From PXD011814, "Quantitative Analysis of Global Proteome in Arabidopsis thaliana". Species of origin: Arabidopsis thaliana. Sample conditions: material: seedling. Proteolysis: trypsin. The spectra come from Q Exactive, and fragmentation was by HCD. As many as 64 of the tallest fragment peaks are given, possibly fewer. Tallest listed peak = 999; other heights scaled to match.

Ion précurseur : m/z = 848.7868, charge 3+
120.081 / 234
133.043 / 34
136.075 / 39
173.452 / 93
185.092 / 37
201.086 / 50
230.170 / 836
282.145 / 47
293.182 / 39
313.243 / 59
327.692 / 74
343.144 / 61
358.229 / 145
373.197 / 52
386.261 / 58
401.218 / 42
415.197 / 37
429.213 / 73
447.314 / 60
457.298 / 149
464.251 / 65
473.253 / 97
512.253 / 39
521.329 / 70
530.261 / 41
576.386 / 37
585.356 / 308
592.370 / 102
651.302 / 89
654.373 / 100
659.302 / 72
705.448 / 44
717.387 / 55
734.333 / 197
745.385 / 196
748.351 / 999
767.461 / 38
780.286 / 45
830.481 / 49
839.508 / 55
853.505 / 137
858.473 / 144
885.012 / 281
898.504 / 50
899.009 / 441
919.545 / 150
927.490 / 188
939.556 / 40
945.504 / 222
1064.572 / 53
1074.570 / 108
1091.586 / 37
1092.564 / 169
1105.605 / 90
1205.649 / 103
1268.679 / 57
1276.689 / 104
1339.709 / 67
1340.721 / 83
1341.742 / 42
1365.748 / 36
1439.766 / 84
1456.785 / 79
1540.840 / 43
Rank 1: (+229.16)-QVQC(+57.02)ISFIAYK(+229.16)PPSFTEA
Confidence: confident, 99%
Error: -4.5 ppm
Explained intensity: 70%
Bond coverage: 12 of 17
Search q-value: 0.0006
Residues whose order the peaks leave open: P13-A18
Identified fragments:
ion	m/z
immonium F	120.081
immonium C(cam)	133.043
immonium Y	136.075
int PS	185.092
y2-H2O	201.086
intact tag	230.170
int PPS	282.145
b1	358.229
int PPSF	429.213
b2	457.298
int YK(+229.16)	521.329
int PPSFT	530.261
b3	585.356
y6	651.302
int PPSFTE	659.302
int IAYK(+229.16)	705.448
a4	717.387
b4	745.385
y7	748.351
b5	858.473
b11(2+)	899.009
b6-H2O	927.490
b6	945.504
a7	1064.572
b7-H2O	1074.570
b7	1092.564
y8	1105.605
b8	1205.649
y9	1268.679
b9	1276.689
y10	1339.709
y10+i	1340.721
b10	1439.766